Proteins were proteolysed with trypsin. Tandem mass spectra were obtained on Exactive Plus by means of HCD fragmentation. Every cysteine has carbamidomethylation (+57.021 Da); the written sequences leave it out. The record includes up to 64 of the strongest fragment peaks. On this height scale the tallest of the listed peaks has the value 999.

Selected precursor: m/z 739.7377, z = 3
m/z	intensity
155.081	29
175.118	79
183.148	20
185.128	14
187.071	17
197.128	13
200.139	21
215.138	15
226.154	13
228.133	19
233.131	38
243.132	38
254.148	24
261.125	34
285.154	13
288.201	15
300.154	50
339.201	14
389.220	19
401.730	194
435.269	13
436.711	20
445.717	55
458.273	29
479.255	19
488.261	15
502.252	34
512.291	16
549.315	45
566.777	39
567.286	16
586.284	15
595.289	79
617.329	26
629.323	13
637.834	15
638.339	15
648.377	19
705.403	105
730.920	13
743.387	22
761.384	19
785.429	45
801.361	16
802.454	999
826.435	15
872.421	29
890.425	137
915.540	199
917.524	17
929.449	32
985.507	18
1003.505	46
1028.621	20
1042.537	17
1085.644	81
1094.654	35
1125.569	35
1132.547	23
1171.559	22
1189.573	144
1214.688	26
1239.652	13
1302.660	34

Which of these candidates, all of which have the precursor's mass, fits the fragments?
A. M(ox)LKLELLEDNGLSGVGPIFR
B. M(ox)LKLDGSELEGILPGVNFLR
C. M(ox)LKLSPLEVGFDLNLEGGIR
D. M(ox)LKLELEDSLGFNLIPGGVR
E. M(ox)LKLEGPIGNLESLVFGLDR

B
Matched fragment ions of the b and y series: 4 for A, 26 for B, 4 for C, 3 for D and 4 for E.

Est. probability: 0.99
Annotated peaks: 802.454 y_7, 915.540 y_8, 401.730 y_7++, 1189.573 b_11, 890.425 b_8, 705.403 y_6, 1085.644 y_10, 175.118 y_1, 595.289 b_11++, 445.717 b_8++, 300.154 int(LEG), 1003.505 b_9, 549.315 y_4, 566.777 b_10++, 233.131 a_2, 243.132 int(EL), 1125.569 b_11-CH4SO, 1302.660 b_12, 261.125 b_2, 502.252 b_9++, 872.421 b_8-H2O, 458.273 y_8++, 155.081 int(PG), 617.329 b_5, 1214.688 y_11, 254.148 int(PGV), 1132.547 b_10, 1171.559 b_11-H2O, 436.711 b_8-H2O++, 1028.621 y_9, 761.384 b_7, 389.220 b_3, 648.377 y_5, 985.507 b_9-H2O, 187.071 int(EG), 288.201 y_2, 826.435 b_16-NH3++, 586.284 b_11-H2O++, 215.138 int(EL-CO), 197.128 b_2-CH4SO, 435.269 y_3